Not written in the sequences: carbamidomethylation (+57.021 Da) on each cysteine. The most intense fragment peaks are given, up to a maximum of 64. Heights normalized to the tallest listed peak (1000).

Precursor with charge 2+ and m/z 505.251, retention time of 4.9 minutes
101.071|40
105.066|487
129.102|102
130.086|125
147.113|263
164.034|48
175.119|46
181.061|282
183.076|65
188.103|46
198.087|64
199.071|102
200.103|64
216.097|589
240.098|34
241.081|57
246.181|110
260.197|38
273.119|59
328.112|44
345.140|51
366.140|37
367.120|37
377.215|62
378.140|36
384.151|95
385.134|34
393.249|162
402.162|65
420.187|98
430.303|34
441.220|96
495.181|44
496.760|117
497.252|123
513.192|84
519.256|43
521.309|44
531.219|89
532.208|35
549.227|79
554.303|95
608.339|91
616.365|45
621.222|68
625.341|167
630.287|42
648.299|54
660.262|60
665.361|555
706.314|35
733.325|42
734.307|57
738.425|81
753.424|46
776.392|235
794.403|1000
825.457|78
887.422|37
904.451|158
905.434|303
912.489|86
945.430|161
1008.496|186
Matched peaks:
y1 +K 147.113
y2 +V 246.181
y3 +F 393.249
y4 +Q 521.309
y5 +S 608.339
y6 +G 665.361
y7 +E 794.403
b2 +SQ 216.097
b3 +E 345.140
b4 +G 402.162
y1-H2O 129.102
y1-NH3 130.086
y7-H2O 776.392
y8-H2O 904.451
y8-NH3 905.434
b2-H2O 198.087
b2-NH3 199.071
b3-NH3 328.112
b4-H2O 384.151
b4-NH3 385.134
a2 188.103
internal GSQ 273.119
internal GSQF 420.187
Q immonium 101.071
Suggested sequence: SQEGSQFVK
Estimated confidence: 99%
Monoisotopic mass: 1008.4876 Da
Neutral mass: 1008.487 Da

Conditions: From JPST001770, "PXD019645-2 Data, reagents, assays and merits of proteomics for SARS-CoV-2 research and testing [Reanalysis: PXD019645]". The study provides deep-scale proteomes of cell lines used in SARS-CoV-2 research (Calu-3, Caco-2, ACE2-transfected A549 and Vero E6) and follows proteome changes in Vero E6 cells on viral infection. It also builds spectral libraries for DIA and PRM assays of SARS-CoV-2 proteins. The enzyme used for digestion was trypsin. Data were collected on Orbitrap Fusion Lumos.